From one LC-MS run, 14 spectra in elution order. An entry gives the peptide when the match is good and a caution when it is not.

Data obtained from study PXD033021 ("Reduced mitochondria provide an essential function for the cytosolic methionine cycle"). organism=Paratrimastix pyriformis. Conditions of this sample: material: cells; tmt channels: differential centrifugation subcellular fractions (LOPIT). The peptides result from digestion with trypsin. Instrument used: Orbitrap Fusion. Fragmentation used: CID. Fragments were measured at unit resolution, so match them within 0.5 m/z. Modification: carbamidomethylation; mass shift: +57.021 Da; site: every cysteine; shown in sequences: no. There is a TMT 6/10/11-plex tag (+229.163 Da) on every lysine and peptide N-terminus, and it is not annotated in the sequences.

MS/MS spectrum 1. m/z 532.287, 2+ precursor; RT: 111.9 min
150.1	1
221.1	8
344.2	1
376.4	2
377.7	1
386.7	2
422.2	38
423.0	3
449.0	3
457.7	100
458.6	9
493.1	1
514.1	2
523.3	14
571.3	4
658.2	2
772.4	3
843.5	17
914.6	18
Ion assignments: y1+ = 150.1, y2+ = 221.1, b3+ = 571.3, b4+ = 658.2, b5+ = 772.4, b6+ = 843.5, b7+ = 914.6, precursor-H2O++ = 523.3
Suggested sequence: DILSNAAM
Match confidence: 99%
Chemical formula: C42[13C]4H79N10[15N]O15S | Share of listed intensity explained: 29% | Cleavages seen: 5 of 7 | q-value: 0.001 | Order not shown by the fragments: D1-L3

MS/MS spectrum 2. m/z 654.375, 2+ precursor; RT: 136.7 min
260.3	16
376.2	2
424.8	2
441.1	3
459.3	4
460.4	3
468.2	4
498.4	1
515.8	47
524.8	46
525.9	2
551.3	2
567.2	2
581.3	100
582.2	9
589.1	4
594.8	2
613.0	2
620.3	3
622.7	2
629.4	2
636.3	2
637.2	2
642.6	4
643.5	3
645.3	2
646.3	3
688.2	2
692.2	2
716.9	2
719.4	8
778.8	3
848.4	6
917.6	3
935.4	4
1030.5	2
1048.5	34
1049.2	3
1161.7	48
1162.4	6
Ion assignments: y2+ = 260.3, y5+ = 589.1, y6+ = 688.2, b3+ = 620.3, b4+ = 719.4, b5+ = 848.4, b6+ = 935.4, b7+ = 1048.5, b8+ = 1161.7, b6-H2O+ = 917.6, precursor-H2O++ = 645.3
Suggested sequence: YQVVESLIQ
Match confidence: 99%
Chemical formula: C57[13C]4H99N12[15N]O18 | Share of listed intensity explained: 33% | Cleavages seen: 6 of 8 | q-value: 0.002 | Order not shown by the fragments: Y1-V3

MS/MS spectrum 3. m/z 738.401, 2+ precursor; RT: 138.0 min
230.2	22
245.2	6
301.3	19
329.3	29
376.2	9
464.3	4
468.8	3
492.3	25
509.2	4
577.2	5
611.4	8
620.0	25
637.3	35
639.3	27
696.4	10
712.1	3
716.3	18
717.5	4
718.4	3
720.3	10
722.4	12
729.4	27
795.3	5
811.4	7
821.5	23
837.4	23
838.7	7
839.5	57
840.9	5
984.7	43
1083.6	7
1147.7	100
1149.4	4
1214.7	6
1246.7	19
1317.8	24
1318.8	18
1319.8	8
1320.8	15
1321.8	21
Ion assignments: y5+ = 637.3, y7+ = 837.4, y8+ = 984.7, y9+ = 1147.7, b1+ = 329.3, b2+ = 492.3, b3+ = 639.3, b5+ = 839.5, b7+ = 1083.6, b8+ = 1214.7, y2-NH3+ = 245.2, y3-NH3+ = 376.2, b4-H2O+ = 722.4, b5-H2O+ = 821.5, a1+ = 301.3, a2+ = 464.3, a3+ = 611.4, precursor-H2O++ = 729.4
Suggested sequence: VYFTVPFMSR
Match confidence: 99%
Chemical formula: C68[13C]4H107N14[15N]O16S | Share of listed intensity explained: 66% | Cleavages seen: 6 of 9 | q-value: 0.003 | Order not shown by the fragments: T4-V5, P6-F7, S9-R10

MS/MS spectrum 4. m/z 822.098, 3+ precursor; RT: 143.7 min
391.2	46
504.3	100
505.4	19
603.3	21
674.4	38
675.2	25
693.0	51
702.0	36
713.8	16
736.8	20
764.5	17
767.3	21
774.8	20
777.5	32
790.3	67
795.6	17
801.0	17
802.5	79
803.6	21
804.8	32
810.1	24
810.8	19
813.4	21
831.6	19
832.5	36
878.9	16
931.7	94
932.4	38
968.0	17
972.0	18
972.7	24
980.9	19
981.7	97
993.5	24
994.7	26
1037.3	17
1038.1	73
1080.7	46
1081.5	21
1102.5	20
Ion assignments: y3+ = 391.2, y4+ = 504.3, y5+ = 603.3, y6+ = 674.4, y7+ = 802.5, y12++ = 693.0, y13++ = 736.8, b5+ = 777.5, b7+ = 993.5, b8+ = 1080.7, b15++ = 931.7, b16++ = 980.9, b18++ = 1102.5, b16-H2O++ = 972.0, y4+ isotope = 505.4, y7+ isotope = 803.6, b8+ isotope = 1081.5
Suggested sequence: ALSYLTDSPEENIQAVIESR
Match confidence: 90%
Chemical formula: C104[13C]4H175N26[15N]O38 | Share of listed intensity explained: 49% | Cleavages seen: 9 of 19 | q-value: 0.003 | Order not shown by the fragments: A1-L5, T6-D7, P9-I13, S19-R20

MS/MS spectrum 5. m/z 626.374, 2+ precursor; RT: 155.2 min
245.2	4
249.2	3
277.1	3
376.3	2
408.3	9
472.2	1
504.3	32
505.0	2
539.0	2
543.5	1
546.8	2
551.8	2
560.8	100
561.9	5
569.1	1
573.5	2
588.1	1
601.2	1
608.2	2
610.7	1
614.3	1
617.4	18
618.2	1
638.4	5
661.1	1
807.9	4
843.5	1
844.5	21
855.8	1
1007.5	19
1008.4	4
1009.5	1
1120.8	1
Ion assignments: y2+ = 245.2, y3+ = 408.3, b6+ = 844.5, b7+ = 1007.5, precursor-H2O++ = 617.4, b7+ isotope = 1008.4
Suggested sequence: IETTGIYLL
Match confidence: 99%
Chemical formula: C56[13C]4H99N10[15N]O17 | Share of listed intensity explained: 29% | Cleavages seen: 2 of 8 | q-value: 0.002 | Order not shown by the fragments: I1-I6

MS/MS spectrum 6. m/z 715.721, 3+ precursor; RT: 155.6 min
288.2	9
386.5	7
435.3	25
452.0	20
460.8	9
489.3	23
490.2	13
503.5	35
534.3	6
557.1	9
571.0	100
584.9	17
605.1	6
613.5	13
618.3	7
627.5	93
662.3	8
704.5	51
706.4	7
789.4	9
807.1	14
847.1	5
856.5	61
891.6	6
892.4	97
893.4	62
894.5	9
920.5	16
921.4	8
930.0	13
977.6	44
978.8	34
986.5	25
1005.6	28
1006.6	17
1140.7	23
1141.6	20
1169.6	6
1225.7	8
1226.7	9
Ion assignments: y2+ = 288.2, y3+ = 435.3, y4+ = 534.3, y5+ = 662.3, y7+ = 892.4, y8+ = 1005.6, y8++ = 503.5, y9++ = 584.9, y10+ = 1225.7, y10++ = 613.5, b4+ = 706.4, b6+ = 920.5, b6++ = 460.8, b7+ = 977.6, b7++ = 489.3, b8+ = 1140.7, b8++ = 571.0, b9++ = 627.5, b15++ = 986.5, b5-H2O+ = 789.4, b9-H2O++ = 618.3, b13-H2O++ = 847.1, y7+ isotope = 893.4, b6+ isotope = 921.4, y8+ isotope = 1006.6, b8+ isotope = 1141.6
Suggested sequence: FVETTLGYLN(+0.98)DQVFLR
Match confidence: 70%
Next best: FVETTLGYLNDQ(+0.98)VFLR (confidence 25%)
The doubt is over which residue is modified.

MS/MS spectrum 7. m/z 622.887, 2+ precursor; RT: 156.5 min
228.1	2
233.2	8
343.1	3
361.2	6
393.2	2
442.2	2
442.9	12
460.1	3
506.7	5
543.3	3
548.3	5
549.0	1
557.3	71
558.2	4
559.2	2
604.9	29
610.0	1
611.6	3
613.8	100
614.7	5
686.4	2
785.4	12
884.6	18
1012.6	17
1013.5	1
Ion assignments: y2+ = 233.2, y3+ = 361.2, y4+ = 460.1, b3+ = 557.3, b4+ = 686.4, b5+ = 785.4, b6+ = 884.6, b7+ = 1012.6, y4-H2O+ = 442.2, precursor-H2O++ = 613.8, b3+ isotope = 558.2, b7+ isotope = 1013.5
Suggested sequence: IITEVVQTL
Match confidence: 99%
Chemical formula: C54[13C]4H102N11[15N]O17 | Share of listed intensity explained: 77% | Cleavages seen: 5 of 8 | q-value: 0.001 | Order not shown by the fragments: I1-T3, T8-L9

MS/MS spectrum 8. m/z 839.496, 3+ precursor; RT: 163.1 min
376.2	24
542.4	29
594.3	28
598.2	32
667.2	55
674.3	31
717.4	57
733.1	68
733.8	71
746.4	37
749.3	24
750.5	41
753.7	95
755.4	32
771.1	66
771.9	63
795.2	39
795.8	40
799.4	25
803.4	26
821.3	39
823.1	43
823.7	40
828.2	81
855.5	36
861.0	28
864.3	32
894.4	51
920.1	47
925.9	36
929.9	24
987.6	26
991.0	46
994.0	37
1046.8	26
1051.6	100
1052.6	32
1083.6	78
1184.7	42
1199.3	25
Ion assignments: y6+ = 674.3, y10+ = 1083.6, y11+ = 1184.7, y14++ = 733.8, b9+ = 1051.6, b12++ = 667.2, b13++ = 717.4, y5-NH3+ or y10++ = 542.4, b9+ isotope = 1052.6
Suggested sequence: LAALPDLGAPAITPAQLN(+0.98)ALLSR
Match confidence: 45%
Next best: LAALPDLGAPAITPAQ(+0.98)LNALLSR (confidence 5%)
The doubt is over which residue is modified.

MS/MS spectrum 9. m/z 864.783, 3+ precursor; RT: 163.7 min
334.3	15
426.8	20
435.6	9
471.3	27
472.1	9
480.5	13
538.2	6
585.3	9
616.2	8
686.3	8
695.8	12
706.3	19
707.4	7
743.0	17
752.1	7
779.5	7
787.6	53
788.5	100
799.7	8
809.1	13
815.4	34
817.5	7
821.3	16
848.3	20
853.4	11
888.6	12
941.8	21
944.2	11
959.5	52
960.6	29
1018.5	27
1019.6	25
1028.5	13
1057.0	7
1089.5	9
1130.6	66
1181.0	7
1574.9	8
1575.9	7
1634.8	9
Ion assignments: y3+ = 334.3, y5+ = 538.2, y7+ = 706.3, y10+ = 1018.5, y11+ = 1089.5, b5+ = 585.3, b6+ = 686.3, b8+ = 888.6, b9+ = 959.5, b9++ = 480.5, b12++ = 695.8, b14+ = 1574.9, b17++ = 944.2, b20++ = 1057.0, b22++ = 1181.0, b7+ or b14++ = 787.6, b19++ or a10+ = 1028.5, y7+ isotope = 707.4, b9+ isotope = 960.6, b14+ isotope = 1575.9
Suggested sequence: AAAAATTTAPWFNAPTNPAGFTTL
Match confidence: 90%
Chemical formula: C116[13C]4H179N28[15N]O35 | Share of listed intensity explained: 43% | Cleavages seen: 12 of 23 | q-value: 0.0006 | Order not shown by the fragments: A1-A5, P10-F12, P15-N17, P18-A19, T23-L24

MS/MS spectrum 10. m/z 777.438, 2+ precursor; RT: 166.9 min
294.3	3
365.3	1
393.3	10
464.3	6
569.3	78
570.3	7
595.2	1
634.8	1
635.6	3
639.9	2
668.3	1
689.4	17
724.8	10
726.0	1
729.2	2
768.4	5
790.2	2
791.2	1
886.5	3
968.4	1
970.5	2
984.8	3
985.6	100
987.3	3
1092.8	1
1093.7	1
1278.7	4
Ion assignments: y6+ = 569.3, b5+ = 886.5, b6+ = 985.6, b9+ = 1278.7, precursor-H2O++ = 768.4, y6+ isotope = 570.3
Suggested sequence: VWANWVPPVVAS
Match confidence: 90%
Chemical formula: C73[13C]4H113N16[15N]O17 | Share of listed intensity explained: 73% | Cleavages seen: 3 of 11 | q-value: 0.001 | Order not shown by the fragments: V1-W5, P7-V9, V10-S12

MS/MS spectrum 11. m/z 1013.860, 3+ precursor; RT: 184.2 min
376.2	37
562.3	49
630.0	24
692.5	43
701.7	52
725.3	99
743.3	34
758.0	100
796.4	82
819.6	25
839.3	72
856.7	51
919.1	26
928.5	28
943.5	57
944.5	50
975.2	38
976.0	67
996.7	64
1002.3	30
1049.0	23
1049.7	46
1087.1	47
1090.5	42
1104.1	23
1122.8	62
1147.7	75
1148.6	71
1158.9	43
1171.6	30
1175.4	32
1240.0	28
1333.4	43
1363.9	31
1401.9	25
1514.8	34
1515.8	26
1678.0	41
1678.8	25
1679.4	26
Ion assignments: y1+ = 376.2, y3+ = 562.3, y4+ = 725.3, y5+ = 796.4, y6+ = 943.5, y7+ = 1090.5, y8+ = 1147.7, y12++ = 819.6, b5+ = 743.3, b9+ = 1171.6, b11++ = 701.7, b12+ = 1514.8, b12++ = 758.0, b13+ = 1678.0, b13++ = 839.3, b16++ = 975.2, b17++ = 1049.0, b18++ = 1122.8, b20++ = 1240.0, b11-H2O++ = 692.5, b12+ isotope = 1515.8
Suggested sequence: N(+0.98)TIAIIADETELYSQGFFAYDAK
Match confidence: 95%
Chemical formula: C134[13C]8H213N27[15N]2O44 | Share of listed intensity explained: 58% | Cleavages seen: 12 of 22 | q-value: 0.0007 | Order not shown by the fragments: N1-I5, I6-E9, T10-E11, S14-Q15, D21-A22

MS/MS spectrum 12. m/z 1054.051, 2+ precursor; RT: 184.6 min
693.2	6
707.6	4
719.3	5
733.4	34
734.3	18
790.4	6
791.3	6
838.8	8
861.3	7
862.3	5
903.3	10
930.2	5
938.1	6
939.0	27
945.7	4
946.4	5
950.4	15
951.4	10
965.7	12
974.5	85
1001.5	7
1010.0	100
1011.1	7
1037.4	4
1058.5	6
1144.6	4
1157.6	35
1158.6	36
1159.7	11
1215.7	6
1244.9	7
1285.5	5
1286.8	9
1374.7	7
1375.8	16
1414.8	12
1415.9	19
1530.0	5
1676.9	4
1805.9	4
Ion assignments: y7+ = 693.2, y10+ = 950.4, y14+ = 1374.7, b5+ = 733.4, b7+ = 945.7, b8+ = 1058.5, b9+ = 1157.6, b12+ = 1414.8, y12-H2O+ = 1144.6, b5+ isotope = 734.3, y10+ isotope = 951.4
Suggested sequence: GFEGLPDLVSGLNFEAAAA
Match confidence: 90%
Chemical formula: C93[13C]4H148N21[15N]O30 | Share of listed intensity explained: 26% | Cleavages seen: 5 of 18 | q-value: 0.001 | Order not shown by the fragments: G1-L5, P6-D7, S10-L12, N13-A19

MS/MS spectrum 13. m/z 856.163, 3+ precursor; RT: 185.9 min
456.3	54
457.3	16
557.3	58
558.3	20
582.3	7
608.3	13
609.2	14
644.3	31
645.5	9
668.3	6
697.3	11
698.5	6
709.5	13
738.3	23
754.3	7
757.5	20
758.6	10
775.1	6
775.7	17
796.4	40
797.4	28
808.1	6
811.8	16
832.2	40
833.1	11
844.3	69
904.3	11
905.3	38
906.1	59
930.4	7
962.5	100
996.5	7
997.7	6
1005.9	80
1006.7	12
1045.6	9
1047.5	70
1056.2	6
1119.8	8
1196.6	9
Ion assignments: y4+ = 456.3, y5+ = 557.3, y6+ = 644.3, y7+ = 757.5, b5+ = 697.3, b6+ = 796.4, b8+ = 1006.7, b9+ = 1119.8, b13++ = 775.7, b14++ = 832.2, b15++ = 905.3, b16++ = 962.5, b17++ = 1005.9, b18++ = 1056.2, b21++ = 1196.6, b17-H2O++ = 996.5, b12-H2O++ or b12-NH3++ = 738.3, y4+ isotope = 457.3, y5+ isotope = 558.3, b5+ isotope = 698.5, y7+ isotope = 758.6
Suggested sequence: SPLGLVPLLEEDGLFLSTPIAR
Match confidence: 90%
Chemical formula: C116[13C]4H197N26[15N]O34 | Share of listed intensity explained: 62% | Cleavages seen: 11 of 21 | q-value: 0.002 | Order not shown by the fragments: S1-L5, P7-L8, E10-G13, P19-A21

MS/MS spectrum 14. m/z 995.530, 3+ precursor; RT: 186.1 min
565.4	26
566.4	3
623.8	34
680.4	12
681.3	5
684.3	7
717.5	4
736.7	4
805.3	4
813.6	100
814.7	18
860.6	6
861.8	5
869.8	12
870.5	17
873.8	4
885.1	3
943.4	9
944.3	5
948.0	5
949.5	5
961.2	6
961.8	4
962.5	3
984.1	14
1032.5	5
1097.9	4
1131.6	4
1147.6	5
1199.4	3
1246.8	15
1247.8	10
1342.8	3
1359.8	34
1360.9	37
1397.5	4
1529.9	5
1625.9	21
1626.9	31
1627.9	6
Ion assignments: y6+ = 684.3, y9+ = 1032.5, y10+ = 1131.6, y13++ = 736.7, y15+ = 1625.9, y15++ = 813.6, y16++ = 869.8, b6+ = 860.6, b8+ = 1147.6, b9+ = 1246.8, b9++ = 623.8, b10+ = 1359.8, b10++ = 680.4, b7-H2O+ = 943.4, b10-NH3+ = 1342.8, b7-H2O+ isotope = 944.3, b9+ isotope = 1247.8
Suggested sequence: FN(+0.98)GTPLTWVIPGPDQVFSNGPELLR
Match confidence: 80%